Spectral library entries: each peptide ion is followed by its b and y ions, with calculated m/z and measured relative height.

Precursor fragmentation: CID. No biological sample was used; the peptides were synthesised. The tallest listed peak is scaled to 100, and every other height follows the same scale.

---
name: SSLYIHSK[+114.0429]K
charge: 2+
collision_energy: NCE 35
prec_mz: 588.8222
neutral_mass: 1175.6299
MZ: [175.0713, 288.1554, 307.1745, 363.7165, 389.2507, 394.7005, 445.2481, 451.2187, 476.2827, 501.7902, 515.7695, 545.3062, 564.3028, 613.3416, 701.3617, 726.4257, 788.3937, 889.4890, 1002.5731, 1030.5316]
intensity: [2, 17, 6, 6, 16, 1, 41, 28, 59, 55, 4, 19, 19, 100, 27, 71, 5, 48, 6, 30]
label: ["b2", "b3", "y4(2+)", "y5(2+)", "y2", "b7(2+)", "y6(2+)", "b4", "y3", "y7(2+)", "b8(2+)", "y8(2+)", "b5", "y4", "b6", "y5", "b7", "y6", "y7", "b8"]

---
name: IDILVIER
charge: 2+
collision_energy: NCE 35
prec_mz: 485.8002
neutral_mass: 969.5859
MZ: [175.1190, 229.1183, 304.1616, 342.2024, 371.7447, 417.2456, 429.2582, 455.2864, 516.3140, 554.3548, 629.3981, 667.4389, 742.4822, 796.4815, 857.5091]
intensity: [7, 38, 19, 43, 16, 79, 4, 39, 100, 45, 74, 11, 62, 8, 6]
label: ["y1", "b2", "y2", "b3", "y6(2+)", "y3", "y7(2+)", "b4", "y4", "b5", "y5", "b6", "y6", "b7", "y7"]

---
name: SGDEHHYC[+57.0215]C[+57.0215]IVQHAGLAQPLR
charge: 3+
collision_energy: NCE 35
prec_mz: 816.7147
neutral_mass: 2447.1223
MZ: [288.2030, 332.1277, 385.2558, 389.1303, 413.6594, 481.7802, 493.6747, 513.3143, 526.1892, 545.8094, 573.6900, 584.3515, 595.3436, 630.2321, 651.8857, 663.2481, 679.7662, 697.4355, 731.9010, 743.7955, 754.4570, 825.4941, 826.3115, 847.8436, 876.3543, 893.4480, 932.8963, 962.5530, 968.4149, 986.3421, 1030.5070, 1032.4442, 1080.9706, 1090.6116, 1095.0282, 1137.5126, 1146.3728, 1152.5416, 1189.6801, 1259.4568, 1302.7640, 1358.5253, 1486.5839]
intensity: [1, 2, 11, 2, 2, 17, 3, 9, 11, 2, 13, 27, 6, 23, 6, 14, 19, 10, 10, 17, 86, 53, 28, 42, 14, 37, 19, 100, 16, 7, 7, 25, 4, 23, 1, 10, 5, 1, 7, 8, 3, 14, 16]
label: ["y2", "b6(2+)", "y3", "b4", "b7(2+)", "y9(2+)", "b8(2+)", "y4", "b5", "y10(2+)", "b9(2+)", "y5", "y11(2+)", "b10(2+)", "y12(2+)", "b6", "b11(2+)", "y6", "y13(2+)", "b12(2+)", "y7", "y8", "b7", "b14(2+)", "b15(2+)", "y15(2+)", "b16(2+)", "y9", "b17(2+)", "b8", "y17(2+)", "b18(2+)", "b19(2+)", "y10", "y18(2+)", "b20(2+)", "b9", "y19(2+)", "y11", "b10", "y12", "b11", "b12"]

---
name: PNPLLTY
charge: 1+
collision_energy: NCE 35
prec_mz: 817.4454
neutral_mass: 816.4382
MZ: [309.1557, 396.2129, 422.2398, 535.3239, 606.3497, 636.3715, 720.3926]
intensity: [4, 2, 24, 71, 100, 80, 5]
label: ["b3", "y3", "b4", "b5", "y5", "b6", "y6"]

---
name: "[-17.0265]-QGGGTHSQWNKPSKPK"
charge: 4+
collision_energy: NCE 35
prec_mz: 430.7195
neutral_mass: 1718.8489
MZ: [169.0608, 226.0822, 244.1656, 266.8326, 278.6763, 283.1037, 304.6248, 328.8590, 342.7238, 368.6541, 372.2605, 384.1514, 388.8442, 399.7452, 400.5559, 421.1951, 446.2422, 459.2926, 461.6938, 479.9247, 492.7849, 498.9319, 518.7152, 521.2103, 525.2551, 536.9462, 556.3453, 582.7627, 600.3302, 608.2423, 736.3009]
intensity: [21, 3, 2, 1, 5, 4, 4, 5, 4, 4, 2, 50, 44, 13, 10, 1, 12, 2, 2, 53, 55, 40, 100, 5, 8, 26, 11, 3, 9, 2, 3]
label: ["b2", "b3", "y2", "y7(3+)", "y5(2+)", "b4", "b7(2+)", "y8(3+)", "y6(2+)", "b8(2+)", "y3", "b5", "b11(3+)", "y7(2+)", "y10(3+)", "b12(3+)", "y11(3+)", "y4", "b9(2+)", "y12(3+)", "y8(2+)", "y13(3+)", "b10(2+)", "b6", "b15(3+)", "y15(3+)", "y5", "b11(2+)", "y10(2+)", "b7", "b8"]

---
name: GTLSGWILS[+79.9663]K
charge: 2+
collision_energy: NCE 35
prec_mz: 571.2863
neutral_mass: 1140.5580
MZ: [272.1605, 314.1112, 359.1925, 392.1937, 416.2140, 427.1952, 492.2517, 540.2793, 542.7756, 602.2933, 715.3774, 726.3586, 783.3801, 828.4614, 870.4121, 983.4962, 995.4598]
intensity: [6, 12, 9, 1, 3, 7, 26, 25, 100, 5, 6, 9, 19, 7, 21, 4, 5]
label: ["b3", "y2", "b4", "y6(2+)", "b5", "y3", "y8(2+)", "y4", "y9(2+)", "b6", "b7", "y5", "y6", "b8", "y7", "y8", "b9"]

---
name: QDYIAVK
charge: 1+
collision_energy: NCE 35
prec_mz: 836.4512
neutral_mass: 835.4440
MZ: [246.1812, 317.2183, 407.1561, 430.3024, 520.2402, 591.2773, 593.3657, 690.3457, 708.3926]
intensity: [1, 9, 8, 4, 5, 12, 100, 28, 48]
label: ["y2", "y3", "b3", "y4", "b4", "b5", "y5", "b6", "y6"]

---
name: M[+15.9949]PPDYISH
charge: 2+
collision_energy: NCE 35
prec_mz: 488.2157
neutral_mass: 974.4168
MZ: [156.0768, 243.1088, 245.0954, 342.1482, 356.1928, 366.1716, 414.6980, 457.1751, 519.2562, 620.2385, 634.2831, 731.3359, 733.3225, 820.3546, 828.3887]
intensity: [9, 11, 22, 2, 8, 81, 18, 14, 14, 4, 9, 100, 13, 7, 16]
label: ["y1", "y2", "b2", "b3", "y3", "y6(2+)", "y7(2+)", "b4", "y4", "b5", "y5", "y6", "b6", "b7", "y7"]

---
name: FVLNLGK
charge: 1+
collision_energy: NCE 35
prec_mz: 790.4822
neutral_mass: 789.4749
MZ: [247.1441, 317.2183, 360.2282, 431.2613, 474.2711, 544.3453, 587.3552, 643.4138, 644.3766]
intensity: [11, 28, 13, 52, 57, 96, 100, 9, 17]
label: ["b2", "y3", "b3", "y4", "b4", "y5", "b5", "y6", "b6"]

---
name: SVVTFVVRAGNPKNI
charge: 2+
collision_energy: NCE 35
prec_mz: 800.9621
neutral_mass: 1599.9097
MZ: [246.1448, 286.1761, 374.2398, 387.2238, 471.2926, 484.7854, 534.2922, 585.3355, 607.8538, 614.3458, 633.3607, 642.3569, 658.3777, 678.3933, 707.9119, 713.3940, 732.4291, 735.4148, 757.4461, 869.4952, 888.5302, 959.5673, 968.5636, 1016.5887, 1067.6320, 1130.6317, 1214.7004, 1315.7480, 1355.7794, 1414.8165]
intensity: [1, 2, 3, 3, 29, 1, 3, 5, 4, 1, 6, 8, 12, 4, 17, 13, 2, 63, 4, 22, 25, 14, 24, 17, 19, 100, 9, 10, 7, 2]
label: ["y2", "b3", "y3", "b4", "y4", "y9(2+)", "b5", "y5", "y11(2+)", "b12(2+)", "b6", "y6", "y12(2+)", "b13(2+)", "y13(2+)", "y7", "b7", "b14(2+)", "y14(2+)", "y8", "b8", "b9", "y9", "b10", "y10", "b11", "y11", "y12", "b13", "y13"]

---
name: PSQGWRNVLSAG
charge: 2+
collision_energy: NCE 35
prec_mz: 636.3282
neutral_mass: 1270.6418
MZ: [185.0921, 234.1084, 313.1506, 347.1925, 356.6799, 370.1721, 413.7014, 446.2609, 463.2356, 519.7776, 544.2858, 556.2514, 560.3038, 563.2936, 587.8018, 598.8122, 712.3525, 716.4050, 826.3954, 902.4843, 925.4639, 959.5057, 1038.5480, 1087.5643, 1125.5800, 1174.5963]
intensity: [2, 9, 17, 9, 1, 3, 13, 5, 57, 100, 6, 10, 4, 76, 2, 65, 11, 13, 6, 8, 31, 24, 36, 12, 3, 6]
label: ["b2", "y3", "b3", "y4", "b6(2+)", "b4", "b7(2+)", "y5", "b8(2+)", "b9(2+)", "y10(2+)", "b5", "y6", "b10(2+)", "y11(2+)", "b11(2+)", "b6", "y7", "b7", "y8", "b8", "y9", "b9", "y10", "b10", "y11"]

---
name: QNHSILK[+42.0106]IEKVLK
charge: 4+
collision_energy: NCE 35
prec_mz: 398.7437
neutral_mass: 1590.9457
MZ: [147.1128, 234.1035, 243.1088, 244.1838, 260.1969, 290.6455, 300.5357, 308.7050, 338.2303, 347.1876, 359.2653, 365.2471, 369.2049, 375.9250, 380.1677, 404.9357, 432.2403, 450.2999, 450.6220, 467.1997, 482.6207, 487.3603, 488.7823, 506.8419, 563.3839, 606.8999, 616.4028, 617.3511, 666.8853, 693.3679, 729.4869]
intensity: [3, 3, 1, 1, 2, 2, 4, 1, 18, 3, 3, 11, 1, 2, 6, 2, 3, 59, 27, 6, 8, 2, 11, 100, 33, 7, 3, 1, 3, 3, 2]
label: ["y1", "b4(2+)", "b2", "y4(2+)", "y2", "b5(2+)", "y7(3+)", "y5(2+)", "y8(3+)", "b6(2+)", "y3", "y6(2+)", "b9(3+)", "y9(3+)", "b3", "y10(3+)", "b7(2+)", "y7(2+)", "y11(3+)", "b4", "b12(3+)", "y4", "b8(2+)", "y8(2+)", "y9(2+)", "y10(2+)", "y5", "b10(2+)", "b11(2+)", "b6", "y6"]